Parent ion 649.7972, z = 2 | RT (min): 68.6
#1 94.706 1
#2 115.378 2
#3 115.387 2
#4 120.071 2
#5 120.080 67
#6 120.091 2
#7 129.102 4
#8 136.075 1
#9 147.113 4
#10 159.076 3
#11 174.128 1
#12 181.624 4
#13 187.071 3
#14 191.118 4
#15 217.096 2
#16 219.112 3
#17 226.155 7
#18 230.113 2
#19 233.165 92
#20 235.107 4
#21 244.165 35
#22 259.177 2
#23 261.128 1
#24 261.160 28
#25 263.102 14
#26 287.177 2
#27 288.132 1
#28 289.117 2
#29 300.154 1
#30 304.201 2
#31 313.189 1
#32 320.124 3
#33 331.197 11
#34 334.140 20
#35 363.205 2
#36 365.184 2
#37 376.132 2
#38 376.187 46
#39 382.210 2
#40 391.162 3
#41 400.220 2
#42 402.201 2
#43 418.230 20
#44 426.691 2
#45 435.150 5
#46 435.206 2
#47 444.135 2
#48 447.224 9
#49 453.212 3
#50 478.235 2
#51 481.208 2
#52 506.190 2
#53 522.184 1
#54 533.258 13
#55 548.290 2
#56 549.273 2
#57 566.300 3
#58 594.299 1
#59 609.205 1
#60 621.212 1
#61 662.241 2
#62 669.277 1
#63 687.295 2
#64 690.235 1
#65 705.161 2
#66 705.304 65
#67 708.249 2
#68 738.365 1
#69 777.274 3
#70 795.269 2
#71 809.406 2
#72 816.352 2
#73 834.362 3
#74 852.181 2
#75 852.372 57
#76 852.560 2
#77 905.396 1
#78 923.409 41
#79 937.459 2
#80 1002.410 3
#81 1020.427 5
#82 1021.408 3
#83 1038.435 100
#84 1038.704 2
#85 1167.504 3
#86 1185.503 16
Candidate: LFDAFGDDSSPK (prob. 99%)
Modifications: none
Molecular formula: C58H83N13O21
Calculated monoisotopic mass: 1297.5826 Da
Backbone bonds with an ion: 10 of 11
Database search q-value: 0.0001
Measured neutral mass: 1297.580 Da
Cleavage: one end was not made by the enzyme
Annotated peaks: 120.080 [immonium F], 129.102 [y1-H2O], 147.113 [y1], 159.076 [int. DA-CO], 187.071 [int. DA], 191.118 [int. AF-CO], 219.112 [int. AF], 226.155 [y2-H2O], 233.165 [a2], 235.107 [int. FD-CO], 244.165 [y2], 261.160 [b2], 263.102 [int. FD], 313.189 [y3-H2O], 320.124 [int. FGD], 331.197 [y3], 334.140 [int. FDA], 376.187 [b3], 391.162 [int. DAFG], 400.220 [y4-H2O], 418.230 [y4], 426.691 [y8 2+], 435.150 [int. FGDD], 447.224 [b4], 481.208 [int. FDAF], 533.258 [y5], 687.295 [y7-H2O], 705.304 [y7], 834.362 [y8-H2O], 852.372 [y8], 905.396 [y9-H2O], 923.409 [y9], 1020.427 [y10-H2O], 1021.408 [y10-NH3], 1038.435 [y10], 1167.504 [y11-H2O], 1185.503 [y11]

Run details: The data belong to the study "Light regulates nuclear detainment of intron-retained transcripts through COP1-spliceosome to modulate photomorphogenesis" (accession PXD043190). Sample organism: Arabidopsis thaliana. Experimental condition: genotype: DCS1 overexpression (YFP tag); treatment: immunoprecipitation bait DCS1 (YFP tag). Peptides were generated by digestion with trypsin. Setup: Orbitrap Fusion, HCD.